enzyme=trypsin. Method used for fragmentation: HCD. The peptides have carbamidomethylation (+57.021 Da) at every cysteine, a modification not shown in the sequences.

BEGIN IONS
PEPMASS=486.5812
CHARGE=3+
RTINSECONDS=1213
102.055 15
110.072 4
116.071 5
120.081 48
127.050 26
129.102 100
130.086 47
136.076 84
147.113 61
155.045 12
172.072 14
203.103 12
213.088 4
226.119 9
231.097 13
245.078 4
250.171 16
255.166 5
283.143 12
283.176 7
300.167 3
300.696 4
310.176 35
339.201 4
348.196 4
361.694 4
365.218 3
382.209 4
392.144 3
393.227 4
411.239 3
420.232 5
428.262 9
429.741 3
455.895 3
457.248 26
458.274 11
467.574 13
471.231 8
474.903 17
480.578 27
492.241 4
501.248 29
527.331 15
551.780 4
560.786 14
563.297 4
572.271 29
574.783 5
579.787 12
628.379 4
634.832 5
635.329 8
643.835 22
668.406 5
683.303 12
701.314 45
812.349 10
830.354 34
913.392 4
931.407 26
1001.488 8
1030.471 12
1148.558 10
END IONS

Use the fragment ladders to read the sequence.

At charge 3+, a precursor m/z of 486.5812 gives a neutral mass of 1456.722 Da.

The y-ion series, read from the C-terminus, with a start of 19.018 (water plus a proton):
y1 147.113: +128.095 = K
y2 310.176: +163.063 = Y
y3 457.248: +147.072 = F
y4 572.271: +115.023 = D
y5 701.314: +129.043 = E
y6 830.354: +129.040 = E
y7 931.407: +101.053 = T
y8 1030.471: +99.064 = V
The last y ion falls 427.26 short of MH+, which corresponds to an unresolved gap

b series, N-terminal end first, starting from the mass of a proton (1.007):
b2 172.072: +171.065 = a mass that would fit G + N
b3 300.167: +128.095 = K
b4 428.262: +128.095 = K
b5 527.331: +99.069 = V
b6 628.379: +101.048 = T
b 1001.488: +373.109 = an unresolved gap
b 1148.558: +147.070 = F
Between the last b ion and the whole peptide (MH+ - H2O): 291.16 = a mass that would fit K + Y

These singly charged ions give only part of the sequence: [171.065 Da]KKVTEEDFYK.

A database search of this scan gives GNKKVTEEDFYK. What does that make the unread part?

GN weighs 171.064, for the gap of 171.065.
Its calculated mass is 1456.720 Da, and the precursor gives 1456.722.

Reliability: high, 99%
Fragment ions:
147.113 → y1 +K
310.176 → y2 +Y
457.248 → y3 +F
572.271 → y4 +D
701.314 → y5 +E
830.354 → y6 +E
931.407 → y7 +T
1030.471 → y8 +V
579.787 → y9²⁺ +K
643.835 → y10²⁺ +K
467.574 → y11³⁺ +N
172.072 → b2 +GN
300.167 → b3 +K
428.262 → b4 +K
527.331 → b5 +V
628.379 → b6 +T
1001.488 → b9 +EED
501.248 → b9²⁺
1148.558 → b10 +F
574.783 → b10²⁺
129.102 → y1-H2O
130.086 → y1-NH3
683.303 → y5-H2O
812.349 → y6-H2O
913.392 → y7-H2O
634.832 → y10-H2O²⁺
155.045 → b2-NH3
283.143 → b3-NH3
411.239 → b4-NH3
255.166 → b5-H2O²⁺
492.241 → b9-H2O²⁺
480.578 → p-H2O³⁺
203.103 → int(TE-CO)
213.088 → int(TE-H2O)
231.097 → int(TE)
245.078 → int(ED)
392.144 → int(EDF)
102.055 → Imm-E
120.081 → Imm-F
136.076 → Imm-Y